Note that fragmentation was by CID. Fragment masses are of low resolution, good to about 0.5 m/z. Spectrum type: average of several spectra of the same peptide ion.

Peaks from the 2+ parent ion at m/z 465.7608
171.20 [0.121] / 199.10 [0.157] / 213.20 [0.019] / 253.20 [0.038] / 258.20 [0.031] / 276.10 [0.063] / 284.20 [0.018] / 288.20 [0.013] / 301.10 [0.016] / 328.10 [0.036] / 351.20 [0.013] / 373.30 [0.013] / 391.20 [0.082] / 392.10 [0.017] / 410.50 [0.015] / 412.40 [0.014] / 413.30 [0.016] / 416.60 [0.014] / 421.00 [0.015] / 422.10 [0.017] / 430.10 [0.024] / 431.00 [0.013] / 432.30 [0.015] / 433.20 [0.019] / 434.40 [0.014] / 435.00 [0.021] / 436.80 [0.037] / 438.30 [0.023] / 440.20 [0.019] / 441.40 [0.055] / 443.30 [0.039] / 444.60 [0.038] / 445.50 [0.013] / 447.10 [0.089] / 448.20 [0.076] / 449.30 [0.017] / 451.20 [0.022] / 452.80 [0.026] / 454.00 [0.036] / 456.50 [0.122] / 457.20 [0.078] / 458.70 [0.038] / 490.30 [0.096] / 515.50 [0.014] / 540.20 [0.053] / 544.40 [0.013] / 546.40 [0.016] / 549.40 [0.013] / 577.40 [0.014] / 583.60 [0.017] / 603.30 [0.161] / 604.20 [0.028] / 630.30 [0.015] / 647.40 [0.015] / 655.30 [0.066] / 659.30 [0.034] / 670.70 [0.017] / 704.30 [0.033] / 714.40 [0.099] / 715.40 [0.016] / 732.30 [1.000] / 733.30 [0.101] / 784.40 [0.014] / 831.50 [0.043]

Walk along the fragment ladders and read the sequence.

For precursor m/z 465.7608 and charge 2+: neutral mass 929.507 Da.

y series, read from the C-terminus, beginning at water plus a proton (19.018):
y2 276.10: +257.08 = maybe A + W, or E + K/Q, or R + T; order not shown
y3 391.20: +115.10 = D
y4 490.30: +99.10 = V
y5 603.30: +113.00 = L/I
y6 732.30: +129.00 = E
y7 831.50: +99.20 = V
Interval from the last y ion to the full peptide (MH+): 99.01 = V

The b ions, taken from the N-terminus, build up from a proton (1.007):
b2 199.10: +198.09 = maybe P + T, or V + V; order not shown
b3 328.10: +129.00 = E
b5 540.20: +212.10 = maybe D + P, or L/I + V; order not shown
b6 655.30: +115.10 = D
Remaining mass between the last b ion and MH+ - H2O: 257.20 = maybe A + W, or E + K/Q, or R + T; order not shown

Together the steps give VVELVD{257.08}, with each open stretch written as its mass. Any L could be I.

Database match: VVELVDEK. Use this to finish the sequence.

257.08: EK, 257.138 by calculation
The whole peptide comes to 929.507 Da, against 929.507 measured.

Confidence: 99%
Ions assigned: 171.20 = a2+, 199.10 = b2+, 258.20 = y2-H2O+, 276.10 = y2+, 328.10 = b3+, 391.20 = y3+, 392.10 = y3+ isotope, 456.50 = prec-H2O++, 490.30 = y4+, 540.20 = b5+, 603.30 = y5+, 604.20 = y5+ isotope, 655.30 = b6+, 714.40 = y6-H2O+, 715.40 = y6-H2O+ isotope, 732.30 = y6+, 733.30 = y6+ isotope, 831.50 = y7+